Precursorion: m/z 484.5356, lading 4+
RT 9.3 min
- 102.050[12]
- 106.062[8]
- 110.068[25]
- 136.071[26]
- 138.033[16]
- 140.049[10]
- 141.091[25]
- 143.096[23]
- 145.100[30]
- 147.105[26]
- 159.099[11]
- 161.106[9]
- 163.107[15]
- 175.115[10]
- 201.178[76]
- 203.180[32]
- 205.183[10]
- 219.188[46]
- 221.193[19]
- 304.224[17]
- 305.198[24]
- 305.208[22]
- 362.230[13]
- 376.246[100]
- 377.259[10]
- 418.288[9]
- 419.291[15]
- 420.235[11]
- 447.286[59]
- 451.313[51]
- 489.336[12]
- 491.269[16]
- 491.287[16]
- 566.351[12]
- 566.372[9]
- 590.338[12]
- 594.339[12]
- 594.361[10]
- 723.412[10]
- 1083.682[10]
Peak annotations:
- y(1) +K[iTRAQ8plex], 451.313
- y(4) +AEK[iTRAQ8plex], 1083.682
- b(1) +[iTRAQ8plex]-A, 376.246
- b(2) +A, 447.286
- b(3) +F, 594.361
- b(4) +E, 723.412
- a(2), 419.291
- a(3), 566.351
Suggested sequence: [iTRAQ8plex]-AAFEEAEK[iTRAQ8plex]K[iTRAQ8plex] [0.99]
PTMs: an iTRAQ 8-plex tag on the N-terminus, an iTRAQ 8-plex tag on K8 and an iTRAQ 8-plex tag on K9; Chemical formula: C66[13C]21H143N20[15N]3O25; Matched intensity: 30%; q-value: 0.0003; Observed mass: 1934.113 Da

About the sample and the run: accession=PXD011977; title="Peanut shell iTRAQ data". The sample analysed here came from Arachis hypogaea. Recorded for this sample: run type: fraction series; material: shell; extract: high-pH reversed-phase peptide fraction; itraq channels: mixed treatment conditions. Proteolysis: trypsin. Which instrument? TripleTOF 5600.